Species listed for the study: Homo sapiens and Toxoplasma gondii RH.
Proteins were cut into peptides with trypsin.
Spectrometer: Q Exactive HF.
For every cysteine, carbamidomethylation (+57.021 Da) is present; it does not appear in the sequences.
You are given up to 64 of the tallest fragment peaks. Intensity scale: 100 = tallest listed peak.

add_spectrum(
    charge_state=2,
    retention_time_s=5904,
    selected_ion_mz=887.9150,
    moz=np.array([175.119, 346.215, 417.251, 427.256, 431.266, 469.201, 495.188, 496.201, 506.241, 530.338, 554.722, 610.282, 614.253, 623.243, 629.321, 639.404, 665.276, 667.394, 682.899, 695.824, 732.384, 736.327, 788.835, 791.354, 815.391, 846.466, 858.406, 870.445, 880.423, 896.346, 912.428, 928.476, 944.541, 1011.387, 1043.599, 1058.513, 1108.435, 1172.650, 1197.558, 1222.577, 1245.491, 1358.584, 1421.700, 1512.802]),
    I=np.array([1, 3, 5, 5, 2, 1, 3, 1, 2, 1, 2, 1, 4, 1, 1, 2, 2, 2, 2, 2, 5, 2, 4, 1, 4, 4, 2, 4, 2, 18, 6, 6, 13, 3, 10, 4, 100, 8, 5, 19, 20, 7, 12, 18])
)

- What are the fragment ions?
  y1 at 175.119, b3 at 346.215, b4 at 417.251, VFAL internal at 431.266, y3 at 495.188, b5 at 530.338, y9++ at 554.722, y10-H2O++ at 614.253, y10++ at 623.243, a6 at 639.404, y5 at 665.276, b6 at 667.394, y6 at 736.327, y13++ at 788.835, y7 at 896.346, y8 at 1011.387, y9 at 1108.435, y10 at 1245.491, y11 at 1358.584

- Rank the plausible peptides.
    VVFALHPDCAGICCR (confidence 99%)

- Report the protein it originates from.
  Translation initiation factor eIF2B subunit gamma (BN1205_038040, A0A125YNU4, Toxoplasma gondii), residues 372 to 386.

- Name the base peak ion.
  m/z 1108.435, ion y9, the last 9 residues (PDCAGICCR), charge 1+.

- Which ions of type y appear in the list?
  y1, y3, y5, y6, y7, y8, y9, y10, y11 and y13.

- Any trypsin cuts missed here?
  Zero missed sites.